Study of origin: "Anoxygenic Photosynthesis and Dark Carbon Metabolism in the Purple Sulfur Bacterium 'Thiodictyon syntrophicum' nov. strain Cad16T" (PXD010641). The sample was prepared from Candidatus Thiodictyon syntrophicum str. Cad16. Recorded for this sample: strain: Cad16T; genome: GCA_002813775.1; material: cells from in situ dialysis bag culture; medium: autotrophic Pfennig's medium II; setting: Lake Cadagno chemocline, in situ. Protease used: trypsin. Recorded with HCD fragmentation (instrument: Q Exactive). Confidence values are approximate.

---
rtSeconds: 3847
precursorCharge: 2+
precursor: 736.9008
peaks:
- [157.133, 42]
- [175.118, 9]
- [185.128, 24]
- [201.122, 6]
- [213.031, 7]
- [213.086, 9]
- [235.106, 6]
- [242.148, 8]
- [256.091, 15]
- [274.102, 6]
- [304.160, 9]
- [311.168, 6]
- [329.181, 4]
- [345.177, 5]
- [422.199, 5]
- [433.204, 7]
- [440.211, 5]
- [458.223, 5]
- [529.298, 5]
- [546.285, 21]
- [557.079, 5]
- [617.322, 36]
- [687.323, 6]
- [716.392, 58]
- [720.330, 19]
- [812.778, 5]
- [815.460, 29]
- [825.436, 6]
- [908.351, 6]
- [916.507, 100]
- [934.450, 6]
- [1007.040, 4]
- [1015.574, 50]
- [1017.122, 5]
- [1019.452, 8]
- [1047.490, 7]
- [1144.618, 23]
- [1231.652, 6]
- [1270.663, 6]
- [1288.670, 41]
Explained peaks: 175.118: y_1 +R, 304.160: y_2 +E, 433.204: y_3 +E, 546.285: y_4 +L, 617.322: y_5 +A, 716.392: y_6 +V, 815.460: y_7 +V, 916.507: y_8 +T, 1015.574: y_9 +V, 1144.618: y_10 +E, 1231.652: y_11 +S, 1288.670: y_12 +G, 185.128: b_2 +AL, 242.148: b_3 +G, 329.181: b_4 +S, 458.223: b_5 +E, 1270.663: y_12-H2O, 311.168: b_4-H2O, 440.211: b_5-H2O, 157.133: a_2, 201.122: int. VT, 256.091: int. GSE-H2O, 274.102: int. GSE
Leading candidate: ALGSEVTVVALEER
Confidence: 99%
Monoisotopic mass: 1471.7882 Da; Matched intensity: 82%; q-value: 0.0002; Protein: Glutathione-disulfide reductase (THSYN_16980, A0A2K8UA64); Organism: Candidatus Thiodictyon; Precursor neutral mass: 1471.787 Da